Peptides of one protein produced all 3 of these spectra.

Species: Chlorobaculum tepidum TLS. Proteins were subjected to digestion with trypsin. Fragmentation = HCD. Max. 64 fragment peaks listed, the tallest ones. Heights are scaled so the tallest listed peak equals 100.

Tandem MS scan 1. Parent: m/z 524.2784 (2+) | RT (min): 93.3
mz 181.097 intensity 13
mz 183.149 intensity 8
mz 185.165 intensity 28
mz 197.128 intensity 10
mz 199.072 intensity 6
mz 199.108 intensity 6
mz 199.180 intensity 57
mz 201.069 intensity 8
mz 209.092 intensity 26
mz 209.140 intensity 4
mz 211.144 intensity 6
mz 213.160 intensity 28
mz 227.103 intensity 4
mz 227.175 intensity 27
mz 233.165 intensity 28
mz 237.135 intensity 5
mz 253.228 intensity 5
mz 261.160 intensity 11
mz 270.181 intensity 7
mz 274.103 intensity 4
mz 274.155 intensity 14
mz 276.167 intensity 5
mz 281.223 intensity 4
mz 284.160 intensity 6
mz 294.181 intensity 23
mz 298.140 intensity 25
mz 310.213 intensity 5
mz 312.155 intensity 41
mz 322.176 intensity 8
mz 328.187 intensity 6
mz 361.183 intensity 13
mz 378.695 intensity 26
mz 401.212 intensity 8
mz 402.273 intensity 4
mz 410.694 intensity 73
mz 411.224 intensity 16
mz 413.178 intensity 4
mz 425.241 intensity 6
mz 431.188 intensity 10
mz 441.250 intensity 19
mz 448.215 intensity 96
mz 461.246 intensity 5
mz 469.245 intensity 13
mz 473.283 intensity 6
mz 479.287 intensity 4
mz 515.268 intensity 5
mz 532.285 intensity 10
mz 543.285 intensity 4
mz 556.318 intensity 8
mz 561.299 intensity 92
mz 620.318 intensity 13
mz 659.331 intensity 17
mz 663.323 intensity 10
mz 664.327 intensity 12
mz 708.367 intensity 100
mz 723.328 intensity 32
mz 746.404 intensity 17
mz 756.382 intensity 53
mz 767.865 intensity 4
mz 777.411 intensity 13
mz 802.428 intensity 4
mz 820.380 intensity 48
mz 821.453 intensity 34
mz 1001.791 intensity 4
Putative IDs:
1) EPIFLSGER | 99%
Labelled peaks: y3 = 361.183, y4 = 448.215, y5 = 561.299, y6 = 708.367, y7 = 821.453, b2 = 227.103, y4-NH3 = 431.188, y5-H2O = 543.285, b2-H2O = 209.092, b3-H2O = 322.176, b4-H2O = 469.245, a2 = 199.108, precursor-H2O(2+) = 515.268, int. SGE = 274.103

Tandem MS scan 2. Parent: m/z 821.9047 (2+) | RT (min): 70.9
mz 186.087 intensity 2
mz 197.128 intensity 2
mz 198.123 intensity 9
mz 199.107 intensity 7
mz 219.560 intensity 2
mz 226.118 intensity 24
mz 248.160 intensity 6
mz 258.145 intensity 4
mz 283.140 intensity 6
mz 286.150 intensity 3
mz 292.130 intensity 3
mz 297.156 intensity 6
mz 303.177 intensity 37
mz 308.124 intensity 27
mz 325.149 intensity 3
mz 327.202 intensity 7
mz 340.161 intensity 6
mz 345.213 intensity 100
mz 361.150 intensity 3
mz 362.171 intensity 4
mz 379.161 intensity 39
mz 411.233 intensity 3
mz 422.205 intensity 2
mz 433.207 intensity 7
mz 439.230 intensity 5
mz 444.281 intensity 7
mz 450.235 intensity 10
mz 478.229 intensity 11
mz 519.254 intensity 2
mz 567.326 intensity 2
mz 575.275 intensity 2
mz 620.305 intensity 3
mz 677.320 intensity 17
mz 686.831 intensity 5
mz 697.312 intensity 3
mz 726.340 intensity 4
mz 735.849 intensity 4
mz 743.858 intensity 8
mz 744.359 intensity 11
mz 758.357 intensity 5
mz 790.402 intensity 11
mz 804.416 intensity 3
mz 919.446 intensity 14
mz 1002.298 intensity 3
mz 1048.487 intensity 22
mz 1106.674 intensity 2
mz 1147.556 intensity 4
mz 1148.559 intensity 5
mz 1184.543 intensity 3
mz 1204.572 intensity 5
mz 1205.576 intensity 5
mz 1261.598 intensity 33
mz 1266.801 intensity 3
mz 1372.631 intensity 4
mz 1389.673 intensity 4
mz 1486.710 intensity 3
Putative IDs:
1) GVPQGGVEEIGTTDQR | 99%
Labelled peaks: y2 = 303.177, y4 = 519.254, y5 = 620.305, y6 = 677.320, y7 = 790.402, y8 = 919.446, y9 = 1048.487, y10 = 1147.556, y11 = 1204.572, y12 = 1261.598, y14 = 1486.710, y14(2+) = 743.858, b5 = 439.230, y2-NH3 = 286.150, y13-NH3 = 1372.631, b5-NH3 = 422.205, a5 = 411.233, int. PQG = 283.140, int. PQGG = 340.161, y14(2+) M+1 = 744.359, y10 M+1 = 1148.559, y11 M+1 = 1205.576

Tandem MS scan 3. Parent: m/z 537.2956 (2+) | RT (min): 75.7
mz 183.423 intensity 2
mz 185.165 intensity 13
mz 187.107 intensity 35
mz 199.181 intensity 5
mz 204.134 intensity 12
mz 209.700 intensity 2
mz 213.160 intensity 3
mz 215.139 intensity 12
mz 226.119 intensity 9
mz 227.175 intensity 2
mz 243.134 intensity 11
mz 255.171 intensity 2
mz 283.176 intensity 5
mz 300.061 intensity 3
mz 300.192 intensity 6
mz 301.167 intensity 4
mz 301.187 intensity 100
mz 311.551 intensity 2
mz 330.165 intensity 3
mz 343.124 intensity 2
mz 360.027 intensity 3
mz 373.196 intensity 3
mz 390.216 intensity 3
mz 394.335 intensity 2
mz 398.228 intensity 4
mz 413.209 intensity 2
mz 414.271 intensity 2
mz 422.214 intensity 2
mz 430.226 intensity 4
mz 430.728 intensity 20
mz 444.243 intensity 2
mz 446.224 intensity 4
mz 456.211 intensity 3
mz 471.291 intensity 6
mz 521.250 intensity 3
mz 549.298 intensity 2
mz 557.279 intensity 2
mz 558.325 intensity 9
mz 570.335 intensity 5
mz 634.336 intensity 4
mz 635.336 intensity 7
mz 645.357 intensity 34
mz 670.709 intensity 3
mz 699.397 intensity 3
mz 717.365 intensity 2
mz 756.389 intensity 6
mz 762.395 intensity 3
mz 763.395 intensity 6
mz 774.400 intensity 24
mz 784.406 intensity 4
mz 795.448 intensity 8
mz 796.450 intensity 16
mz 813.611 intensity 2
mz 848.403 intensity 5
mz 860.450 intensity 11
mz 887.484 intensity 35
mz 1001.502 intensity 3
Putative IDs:
1) SVLESSGLPGK | 99%
Labelled peaks: y2 = 204.134, y3 = 301.187, y4 = 414.271, y5 = 471.291, y6 = 558.325, y7 = 645.357, y8 = 774.400, y9 = 887.484, y9(2+) = 444.243, b2 = 187.107, b3 = 300.192, y3-H2O = 283.176, y8-H2O = 756.389, int. VL-CO = 185.165, int. VL = 213.160, int. LE-CO = 215.139, int. LE = 243.134, int. LES = 330.165

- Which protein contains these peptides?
  DNA gyrase subunit B (gyrB, Q8KAA3).

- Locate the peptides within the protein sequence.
  GVPQGGVEEIGTTDQR (158-173), EPIFLSGER (247-255), SVLESSGLPGK (404-414).

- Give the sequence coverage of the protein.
  Of 647 residues, they cover 36 (6%).